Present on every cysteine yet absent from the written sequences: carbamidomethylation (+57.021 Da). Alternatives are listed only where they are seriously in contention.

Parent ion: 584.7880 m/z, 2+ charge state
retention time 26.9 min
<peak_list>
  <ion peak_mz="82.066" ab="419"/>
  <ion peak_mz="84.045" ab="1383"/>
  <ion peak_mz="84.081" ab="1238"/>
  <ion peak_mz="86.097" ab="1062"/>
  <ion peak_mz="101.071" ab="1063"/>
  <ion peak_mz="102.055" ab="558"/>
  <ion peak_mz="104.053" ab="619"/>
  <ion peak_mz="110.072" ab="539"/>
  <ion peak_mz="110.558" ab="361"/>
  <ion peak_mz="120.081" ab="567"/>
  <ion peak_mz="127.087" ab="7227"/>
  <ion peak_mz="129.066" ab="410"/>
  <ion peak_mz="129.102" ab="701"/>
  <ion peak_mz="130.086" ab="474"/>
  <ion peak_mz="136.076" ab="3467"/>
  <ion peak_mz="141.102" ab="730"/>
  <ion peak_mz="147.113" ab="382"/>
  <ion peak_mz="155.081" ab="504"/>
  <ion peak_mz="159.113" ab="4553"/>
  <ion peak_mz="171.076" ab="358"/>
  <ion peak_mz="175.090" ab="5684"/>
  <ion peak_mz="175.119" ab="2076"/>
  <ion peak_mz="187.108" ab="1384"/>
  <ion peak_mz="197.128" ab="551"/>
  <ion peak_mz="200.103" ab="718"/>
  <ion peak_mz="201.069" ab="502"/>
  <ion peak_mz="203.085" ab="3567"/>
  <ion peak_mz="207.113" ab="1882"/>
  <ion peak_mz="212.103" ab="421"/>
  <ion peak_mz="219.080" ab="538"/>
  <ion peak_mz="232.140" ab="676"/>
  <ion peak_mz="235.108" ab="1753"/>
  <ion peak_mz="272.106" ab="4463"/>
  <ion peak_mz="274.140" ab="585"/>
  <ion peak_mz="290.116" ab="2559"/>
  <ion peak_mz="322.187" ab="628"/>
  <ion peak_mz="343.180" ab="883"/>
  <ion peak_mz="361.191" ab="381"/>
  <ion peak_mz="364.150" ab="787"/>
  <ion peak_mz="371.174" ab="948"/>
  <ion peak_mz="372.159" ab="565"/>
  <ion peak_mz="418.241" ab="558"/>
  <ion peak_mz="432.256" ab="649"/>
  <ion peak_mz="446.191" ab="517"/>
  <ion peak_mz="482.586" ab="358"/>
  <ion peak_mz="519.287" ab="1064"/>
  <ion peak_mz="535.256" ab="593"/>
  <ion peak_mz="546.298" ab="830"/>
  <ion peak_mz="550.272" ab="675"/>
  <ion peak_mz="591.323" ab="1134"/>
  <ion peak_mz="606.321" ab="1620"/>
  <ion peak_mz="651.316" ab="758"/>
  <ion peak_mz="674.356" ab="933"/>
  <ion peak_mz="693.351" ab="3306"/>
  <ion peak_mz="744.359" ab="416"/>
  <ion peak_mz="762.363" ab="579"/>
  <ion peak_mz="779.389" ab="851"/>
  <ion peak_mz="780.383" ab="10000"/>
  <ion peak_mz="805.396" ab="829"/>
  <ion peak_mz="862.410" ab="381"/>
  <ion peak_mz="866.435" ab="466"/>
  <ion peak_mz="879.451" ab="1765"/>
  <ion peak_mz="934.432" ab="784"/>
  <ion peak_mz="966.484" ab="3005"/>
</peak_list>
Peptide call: AMSVSSSSSGIR (prob. 90%)
Molecular formula: C45H81N15O19S
Share of listed intensity explained: 55%
Backbone bonds with an ion: 8 of 11
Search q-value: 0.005
Protein's organism: Sparus aurata
Neutral mass: 1167.561 Da
Fragment ions:
mz,ion
780.383,y8
175.090,a2
159.113,int. SV-CO
272.106,b3-H2O
203.085,b2
693.351,y7
966.484,y10
290.116,b3
175.119,y1
879.451,y9
606.321,y6
187.108,int. SV
519.287,y5
86.097,imm(L/I)
371.174,b4-H2O
432.256,y4
104.053,imm(M)
274.140,int. SVS
219.080,int. MS
201.069,int. MS-H2O

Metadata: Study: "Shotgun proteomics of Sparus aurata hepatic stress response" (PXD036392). Species of origin: Sparus aurata. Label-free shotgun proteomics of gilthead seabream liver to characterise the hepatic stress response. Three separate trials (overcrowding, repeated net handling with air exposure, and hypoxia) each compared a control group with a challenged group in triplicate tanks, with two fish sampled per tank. The sample: material: liver; trial: hypoxia; time: 48 h. The peptides come from proteins digested with trypsin. Mass spectrometer used: Q Exactive.